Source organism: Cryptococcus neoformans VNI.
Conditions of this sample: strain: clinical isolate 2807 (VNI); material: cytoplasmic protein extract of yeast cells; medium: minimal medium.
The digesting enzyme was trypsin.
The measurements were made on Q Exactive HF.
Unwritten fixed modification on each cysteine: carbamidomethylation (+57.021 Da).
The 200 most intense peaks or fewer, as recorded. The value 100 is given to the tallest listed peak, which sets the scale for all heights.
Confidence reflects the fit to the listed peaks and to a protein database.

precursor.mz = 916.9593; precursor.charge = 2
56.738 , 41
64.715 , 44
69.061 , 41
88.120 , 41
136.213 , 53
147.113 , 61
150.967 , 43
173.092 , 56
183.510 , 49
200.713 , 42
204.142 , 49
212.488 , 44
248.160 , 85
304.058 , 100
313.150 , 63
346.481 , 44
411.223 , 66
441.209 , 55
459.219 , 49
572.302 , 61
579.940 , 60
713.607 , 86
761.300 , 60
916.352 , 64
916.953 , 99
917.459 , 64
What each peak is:
147.113  y1
173.092  b2
248.160  y2
313.150  b4-H2O
411.223  y3
441.209  b5-H2O
459.219  b5
572.302  b6
916.953  parent(2+)
917.459  parent(2+) isotope
Best candidate: TASAQLEGGVHGLNSYTK 90%
Elemental formula: C78H125N23O28 | Calculated mass: 1831.9064 Da | Intensity explained: 43% | Bonds covered: 6 of 17 | Protein: Inosine-5'-monophosphate dehydrogenase (CNAG_00441, J9VET5) | Residues: 523-540 | Protein's organism: Cryptococcus neoformans | Neutral mass: 1831.904 Da | Order taken from the database: T1-A2, S3-Q5, E7-S15